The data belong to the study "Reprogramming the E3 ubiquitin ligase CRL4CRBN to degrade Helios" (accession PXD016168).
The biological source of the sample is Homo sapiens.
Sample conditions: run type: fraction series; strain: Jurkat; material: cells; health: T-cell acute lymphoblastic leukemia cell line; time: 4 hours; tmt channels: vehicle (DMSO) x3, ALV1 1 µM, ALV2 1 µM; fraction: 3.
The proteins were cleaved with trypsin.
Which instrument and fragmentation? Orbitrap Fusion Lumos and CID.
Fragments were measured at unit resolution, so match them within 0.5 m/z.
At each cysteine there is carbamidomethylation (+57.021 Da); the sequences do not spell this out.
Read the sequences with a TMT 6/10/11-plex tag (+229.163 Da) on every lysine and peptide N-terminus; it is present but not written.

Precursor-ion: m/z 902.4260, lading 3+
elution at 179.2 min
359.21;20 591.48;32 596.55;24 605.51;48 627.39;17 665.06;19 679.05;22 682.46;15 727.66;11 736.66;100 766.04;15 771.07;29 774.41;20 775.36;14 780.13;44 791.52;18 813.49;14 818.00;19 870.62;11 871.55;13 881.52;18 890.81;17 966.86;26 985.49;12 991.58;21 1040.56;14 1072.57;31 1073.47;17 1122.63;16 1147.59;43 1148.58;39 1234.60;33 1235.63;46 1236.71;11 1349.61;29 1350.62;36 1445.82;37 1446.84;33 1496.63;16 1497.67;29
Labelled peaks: {"627.39": "y5", "774.41": "y6", "1147.59": "y9", "1234.60": "y10", "1349.61": "y11", "1496.63": "y12", "359.21": "b1", "871.55": "b8", "985.49": "b10", "1072.57": "b11", "605.51": "b12^2+", "679.05": "b13^2+", "736.66": "b14^2+", "780.13": "b15^2+", "596.55": "b12-H2O^2+", "771.07": "b15-H2O^2+", "682.46": "b5-H2O or y20-H2O^3+", "1073.47": "b11 isotope", "1148.58": "y9 isotope"}
Assignment: EGLNGGGGGGSHFDSPFEFGFTFR (fairly high)
Modifications: only the fixed ones
Elemental formula: C120[13C]4H170N31[15N]O37
Intensity explained: 56%
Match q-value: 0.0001
From protein: DnaJ homolog subfamily B member 6 (DNAJB6, O75190)
Protein positions: 71-94
Protein's organism: Homo sapiens
Precursor neutral mass: 2704.256 Da